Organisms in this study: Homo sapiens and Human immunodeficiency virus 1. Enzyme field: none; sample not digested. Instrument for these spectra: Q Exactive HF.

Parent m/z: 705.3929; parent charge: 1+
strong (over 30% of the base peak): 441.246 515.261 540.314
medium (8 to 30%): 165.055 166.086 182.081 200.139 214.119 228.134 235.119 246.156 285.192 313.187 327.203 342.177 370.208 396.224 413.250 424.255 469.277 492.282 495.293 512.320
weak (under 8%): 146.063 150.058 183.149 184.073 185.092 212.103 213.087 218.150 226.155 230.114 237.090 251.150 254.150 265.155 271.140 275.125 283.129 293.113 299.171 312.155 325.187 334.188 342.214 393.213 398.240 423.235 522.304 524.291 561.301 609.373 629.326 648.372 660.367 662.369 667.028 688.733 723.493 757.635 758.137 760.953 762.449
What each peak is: 166.086 [y1], 265.155 [y2], 393.213 [y4], 492.282 [y5], 214.119 [b3], 313.187 [b4], 370.208 [b5], 441.246 [b6], 540.314 [b7], 423.235 [b6-H2O], 522.304 [b7-H2O], 285.192 [a4], 342.214 [a5], 413.250 [a6], 512.320 [a7], 228.134 [int AVG], 299.171 [int AAVG], 327.203 [int VGAV]
Candidate sequences:
  AAAVGAVF (prob. 95%)
Modified residues: none; Calculated mass: 704.3857 Da; Error: -0.1 ppm; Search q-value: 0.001; Stretches of unproven order: none